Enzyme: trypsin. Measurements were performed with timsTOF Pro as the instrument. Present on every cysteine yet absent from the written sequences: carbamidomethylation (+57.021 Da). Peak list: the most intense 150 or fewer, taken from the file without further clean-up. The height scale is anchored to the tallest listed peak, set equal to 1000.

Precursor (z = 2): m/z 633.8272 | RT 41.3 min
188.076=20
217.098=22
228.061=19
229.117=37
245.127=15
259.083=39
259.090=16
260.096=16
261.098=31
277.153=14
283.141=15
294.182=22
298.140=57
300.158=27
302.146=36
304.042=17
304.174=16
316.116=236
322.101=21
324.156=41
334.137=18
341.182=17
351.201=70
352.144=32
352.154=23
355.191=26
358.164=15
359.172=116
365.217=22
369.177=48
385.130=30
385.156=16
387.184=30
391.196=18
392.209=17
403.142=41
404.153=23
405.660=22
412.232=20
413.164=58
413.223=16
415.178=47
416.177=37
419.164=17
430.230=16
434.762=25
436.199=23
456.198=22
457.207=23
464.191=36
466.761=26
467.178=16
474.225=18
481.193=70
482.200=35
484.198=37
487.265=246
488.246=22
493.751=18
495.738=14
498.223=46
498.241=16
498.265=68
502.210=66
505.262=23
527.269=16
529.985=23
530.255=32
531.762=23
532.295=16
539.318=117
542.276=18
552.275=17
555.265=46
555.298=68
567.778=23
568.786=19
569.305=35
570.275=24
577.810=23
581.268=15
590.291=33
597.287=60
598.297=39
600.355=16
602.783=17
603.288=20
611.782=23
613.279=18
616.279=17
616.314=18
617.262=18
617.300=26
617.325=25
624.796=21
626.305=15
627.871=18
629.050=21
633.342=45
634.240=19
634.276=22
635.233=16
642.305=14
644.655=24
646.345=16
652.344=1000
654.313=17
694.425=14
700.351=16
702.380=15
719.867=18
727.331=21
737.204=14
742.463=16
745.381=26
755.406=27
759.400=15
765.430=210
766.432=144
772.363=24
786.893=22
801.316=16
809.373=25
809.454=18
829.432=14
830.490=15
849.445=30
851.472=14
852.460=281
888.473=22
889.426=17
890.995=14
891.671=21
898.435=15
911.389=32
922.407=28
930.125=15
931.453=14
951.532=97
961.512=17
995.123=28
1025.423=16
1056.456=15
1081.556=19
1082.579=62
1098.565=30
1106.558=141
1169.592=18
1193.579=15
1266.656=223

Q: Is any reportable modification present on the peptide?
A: Modifications to report: none.

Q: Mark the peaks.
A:
y2 +KF: 294.182
y3 +G: 351.201
y4 +F: 498.265
y5 +G: 555.298
y6 +P: 652.344
y7 +I: 765.430
y8 +S: 852.460
y9 +V: 951.532
b3 +GEE: 316.116
b4 +V: 415.178
b5 +S: 502.210
y2-17: 277.153
b5-18: 484.198
b6-18: 597.287
b9-18: 898.435
b11-18^2: 542.276
a4: 387.184
internal EV: 229.117
internal EE: 259.090
internal PGFG: 359.172
internal PGFGK: 487.265
y7 iso1: 766.432

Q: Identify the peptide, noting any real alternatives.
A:
#1 GEEVSIPGFGKF: 0.90

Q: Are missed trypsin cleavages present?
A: 1; cleavage was missed after K11.